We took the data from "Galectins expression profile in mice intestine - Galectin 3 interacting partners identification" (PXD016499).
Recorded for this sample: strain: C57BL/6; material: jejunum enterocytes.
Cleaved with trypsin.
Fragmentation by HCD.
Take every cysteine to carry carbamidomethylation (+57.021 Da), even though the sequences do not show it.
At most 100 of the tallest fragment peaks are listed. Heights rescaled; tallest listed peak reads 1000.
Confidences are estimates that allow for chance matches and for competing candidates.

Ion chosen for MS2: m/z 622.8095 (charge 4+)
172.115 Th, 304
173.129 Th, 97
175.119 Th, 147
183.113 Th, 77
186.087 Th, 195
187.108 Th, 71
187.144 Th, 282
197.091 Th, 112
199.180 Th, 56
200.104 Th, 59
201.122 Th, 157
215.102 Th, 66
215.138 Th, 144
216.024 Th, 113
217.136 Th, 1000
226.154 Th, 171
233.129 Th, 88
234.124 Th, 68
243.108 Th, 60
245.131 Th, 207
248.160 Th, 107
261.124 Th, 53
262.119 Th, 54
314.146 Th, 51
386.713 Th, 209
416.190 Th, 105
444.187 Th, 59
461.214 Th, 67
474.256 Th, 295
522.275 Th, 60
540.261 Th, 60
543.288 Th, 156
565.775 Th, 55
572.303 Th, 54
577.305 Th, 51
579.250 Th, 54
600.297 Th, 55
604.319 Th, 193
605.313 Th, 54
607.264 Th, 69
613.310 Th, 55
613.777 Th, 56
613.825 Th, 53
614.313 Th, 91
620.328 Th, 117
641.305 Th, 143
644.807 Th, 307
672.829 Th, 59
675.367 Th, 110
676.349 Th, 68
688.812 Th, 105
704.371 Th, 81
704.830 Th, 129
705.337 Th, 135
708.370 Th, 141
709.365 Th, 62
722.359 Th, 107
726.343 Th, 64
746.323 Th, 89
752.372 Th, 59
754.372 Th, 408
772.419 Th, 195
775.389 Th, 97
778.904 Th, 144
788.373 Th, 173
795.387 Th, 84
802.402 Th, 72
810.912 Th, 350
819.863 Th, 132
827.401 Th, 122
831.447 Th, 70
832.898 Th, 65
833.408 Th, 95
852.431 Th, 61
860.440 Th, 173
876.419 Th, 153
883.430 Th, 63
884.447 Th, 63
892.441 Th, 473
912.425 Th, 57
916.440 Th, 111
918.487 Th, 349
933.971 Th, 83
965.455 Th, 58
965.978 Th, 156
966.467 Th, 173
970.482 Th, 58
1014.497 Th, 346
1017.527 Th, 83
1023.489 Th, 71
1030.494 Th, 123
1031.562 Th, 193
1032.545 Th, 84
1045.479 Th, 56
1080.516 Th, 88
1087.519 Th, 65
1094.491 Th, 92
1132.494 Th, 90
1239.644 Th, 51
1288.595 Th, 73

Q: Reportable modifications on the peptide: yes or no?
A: Reportable modification: yes; oxidation on M17.

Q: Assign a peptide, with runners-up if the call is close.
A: MIAGANFYIVGRDPAGM(+15.99)PHPETK (0.99)

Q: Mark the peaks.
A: a2+ (217.136) | y16++ (892.441) | y14++ (754.372) | y15++ (810.912) | y18-NH3++ (1014.497) | y4+ (474.256) | b2+ (245.131) | y16-CH4SO++ (860.440) | y17++ (965.978) | y6+ (708.370) | b7+ (705.337) | y13++ (704.830) | y2+ (248.160) | y10+ (1080.516) | y15-NH3++ (802.402) | internal PAGM(+15.99)PH (607.264) | internal PHPE (461.214) | y16-H2O++ (883.430) | b6-H2O+ (540.261) | internal GAN (243.108) | internal AGA (200.104) | y9-H2O+ (965.455) | y8+ (912.425) | internal AGAN (314.146)